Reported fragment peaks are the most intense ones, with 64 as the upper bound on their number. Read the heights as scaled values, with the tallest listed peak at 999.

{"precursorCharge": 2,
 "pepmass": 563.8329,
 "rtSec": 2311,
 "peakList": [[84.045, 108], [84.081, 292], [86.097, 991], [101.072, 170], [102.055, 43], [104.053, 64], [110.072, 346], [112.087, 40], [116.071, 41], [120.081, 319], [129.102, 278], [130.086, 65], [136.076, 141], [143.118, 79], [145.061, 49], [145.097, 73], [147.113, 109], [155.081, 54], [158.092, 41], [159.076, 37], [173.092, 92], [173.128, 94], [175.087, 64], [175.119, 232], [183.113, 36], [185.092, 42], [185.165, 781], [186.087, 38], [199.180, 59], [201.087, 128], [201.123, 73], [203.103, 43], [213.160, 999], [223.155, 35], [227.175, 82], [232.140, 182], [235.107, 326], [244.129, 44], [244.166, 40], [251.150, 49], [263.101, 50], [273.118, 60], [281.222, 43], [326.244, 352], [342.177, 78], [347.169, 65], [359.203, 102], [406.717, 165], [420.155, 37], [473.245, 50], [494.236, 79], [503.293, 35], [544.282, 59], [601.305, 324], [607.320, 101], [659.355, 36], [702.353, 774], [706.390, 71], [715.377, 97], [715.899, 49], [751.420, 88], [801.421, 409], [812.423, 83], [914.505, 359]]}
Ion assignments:
175.119: y1
359.203: y3
473.245: y4
544.282: y5
601.305: y6
702.353: y7
801.421: y8
914.505: y9
213.160: b2
326.244: b3
158.092: y1-NH3
342.177: y3-NH3
185.165: a2
159.076: TG internal
173.128: VT-CO internal
183.113: VT-H2O internal
185.092: PS internal
186.087: AN internal
199.180: LL-CO internal
201.123: VT internal
227.175: LL internal
86.097: imm(L/I)
112.087: imm(R-NH3)
Top hit: VLLVTGANPSR
Chance of being right: 99%
Mods: none | Calculated mass: 1125.6506 Da | Mass error: +0.6 ppm | Share of listed intensity explained: 59% | Bond coverage: 8 of 10 | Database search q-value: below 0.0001 | Source protein: Alcohol dehydrogenase, iron-containing (MXAN_2881, Q1D8D1) | Position in protein: 40-50 | Observed mass: 1125.651 Da | Stretches of unproven order: V1-L2, P9-S10

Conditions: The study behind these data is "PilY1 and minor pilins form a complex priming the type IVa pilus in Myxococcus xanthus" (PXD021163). The sample was prepared from Myxococcus xanthus DK 1622. Recorded for this sample: strain: DK1622 derivative. The enzyme used for digestion was trypsin. The instrument used was Q Exactive.